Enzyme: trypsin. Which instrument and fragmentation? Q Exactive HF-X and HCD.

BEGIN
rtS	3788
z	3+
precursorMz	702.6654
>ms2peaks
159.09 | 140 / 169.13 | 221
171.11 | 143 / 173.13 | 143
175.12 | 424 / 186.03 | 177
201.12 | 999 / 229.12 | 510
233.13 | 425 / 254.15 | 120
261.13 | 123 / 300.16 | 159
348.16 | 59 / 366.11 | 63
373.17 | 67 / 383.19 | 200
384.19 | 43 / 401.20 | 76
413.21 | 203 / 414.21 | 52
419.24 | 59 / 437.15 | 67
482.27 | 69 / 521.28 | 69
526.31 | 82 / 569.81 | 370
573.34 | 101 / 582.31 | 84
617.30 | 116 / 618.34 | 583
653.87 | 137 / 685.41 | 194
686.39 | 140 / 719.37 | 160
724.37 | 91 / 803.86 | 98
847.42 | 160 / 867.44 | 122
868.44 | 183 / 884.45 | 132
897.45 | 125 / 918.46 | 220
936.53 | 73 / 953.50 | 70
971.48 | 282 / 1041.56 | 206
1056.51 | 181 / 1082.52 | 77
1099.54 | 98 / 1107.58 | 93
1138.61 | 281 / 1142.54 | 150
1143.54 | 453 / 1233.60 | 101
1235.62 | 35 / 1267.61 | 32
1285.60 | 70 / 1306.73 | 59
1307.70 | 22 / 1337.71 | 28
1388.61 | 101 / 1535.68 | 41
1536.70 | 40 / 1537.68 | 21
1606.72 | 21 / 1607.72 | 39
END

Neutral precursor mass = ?
2104.974 Da; that is (m/z − 1.00728) times 3.

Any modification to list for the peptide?
Modifications to report: none.

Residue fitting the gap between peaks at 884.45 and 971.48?
Peak-to-peak difference 87.03; matches serine (S), residue mass 87.03.

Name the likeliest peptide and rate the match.
DLATVAFCDAQSTQEIHEK (prob. 0.99)

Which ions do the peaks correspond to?
201.12 a2+ | 229.12 b2+ | 300.16 b3+ | 366.11 internal FCD | 383.19 b4-H2O+ | 401.20 b4+ | 413.21 y3+ | 437.15 internal AFCD | 803.86 y14++ | 884.45 y7+ | 971.48 y8+ | 1082.52 y9-NH3+ | 1099.54 y9+ | 1285.60 y11+ | 1388.61 y12+ | 1535.68 y13+ | 1606.72 y14+ | 1607.72 y14+ iso1
Probably mixed in: GISDLAQHYLMR (2+), giving 171.11 b2+ | 175.12 y1+ | 373.17 b4+ | 419.24 y3+ | 582.31 y4+ | 719.37 y5+ | 847.42 y6+ | 918.46 y7+ | 1233.60 y10+